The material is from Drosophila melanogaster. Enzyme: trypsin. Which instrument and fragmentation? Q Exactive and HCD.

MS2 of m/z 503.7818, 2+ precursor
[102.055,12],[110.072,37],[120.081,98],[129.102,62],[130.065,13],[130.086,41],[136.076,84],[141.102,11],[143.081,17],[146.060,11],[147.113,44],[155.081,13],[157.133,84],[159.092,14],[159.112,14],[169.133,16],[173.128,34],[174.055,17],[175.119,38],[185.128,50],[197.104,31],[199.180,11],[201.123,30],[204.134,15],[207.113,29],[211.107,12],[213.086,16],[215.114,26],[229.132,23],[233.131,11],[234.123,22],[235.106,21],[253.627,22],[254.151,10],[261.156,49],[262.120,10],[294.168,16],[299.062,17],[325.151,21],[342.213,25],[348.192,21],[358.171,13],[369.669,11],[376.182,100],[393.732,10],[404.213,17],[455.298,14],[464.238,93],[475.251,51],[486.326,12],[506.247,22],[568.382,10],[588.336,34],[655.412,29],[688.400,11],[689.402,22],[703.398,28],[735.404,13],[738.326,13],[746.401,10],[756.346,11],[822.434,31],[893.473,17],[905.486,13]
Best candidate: LASFLVN[+0.9840]GGK (confidence 99%)
Modified residues: deamidation on N7
Calculated mass: 1005.5495 Da
Precursor error: -0.4 ppm
Cleavages seen: 9 of 9
Neutral mass: 1005.549 Da
Residues whose order the peaks leave open: none
Labelled peaks: imm(F) (120.081), y1-H2O (129.102), y1-NH3 (130.086), y1 (147.113), a2 (157.133), b2 (185.128), y2 (204.134), b3-H2O (254.151), y3 (261.156), internal SFL (348.192), y4-H2O (358.171), y4 (376.182), y5 (475.251), y6 (588.336), y7 (735.404), b7 (746.401), y8 (822.434), y9 (893.473)